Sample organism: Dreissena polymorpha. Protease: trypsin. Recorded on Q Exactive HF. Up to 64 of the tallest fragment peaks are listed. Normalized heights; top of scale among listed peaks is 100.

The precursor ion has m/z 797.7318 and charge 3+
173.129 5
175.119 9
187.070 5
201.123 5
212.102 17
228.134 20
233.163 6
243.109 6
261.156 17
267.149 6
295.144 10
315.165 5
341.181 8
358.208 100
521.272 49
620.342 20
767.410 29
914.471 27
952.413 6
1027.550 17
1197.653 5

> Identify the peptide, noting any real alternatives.
INSGGC(cam)YTVGGQGLLFFVYPNK (0.99)

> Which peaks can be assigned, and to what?
261.156 is y(2), 358.208 is y(3), 521.272 is y(4), 620.342 is y(5), 767.410 is y(6), 914.471 is y(7), 1027.550 is y(8), 1197.653 is y(10), 228.134 is b(2), 315.165 is b(3), 952.413 is b(9), 341.181 is y(3)-NH3, 173.129 is TV-CO internal, 201.123 is TV internal, 212.102 is PN internal, 243.109 is GGQ internal, 267.149 is FF-CO internal, 295.144 is FF internal

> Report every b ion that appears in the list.
b2, b3 and b9.

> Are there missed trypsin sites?
None.

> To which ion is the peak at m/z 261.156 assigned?
It is y(2) at m/z 261.156: the last 2 residues (NK), charge 1+.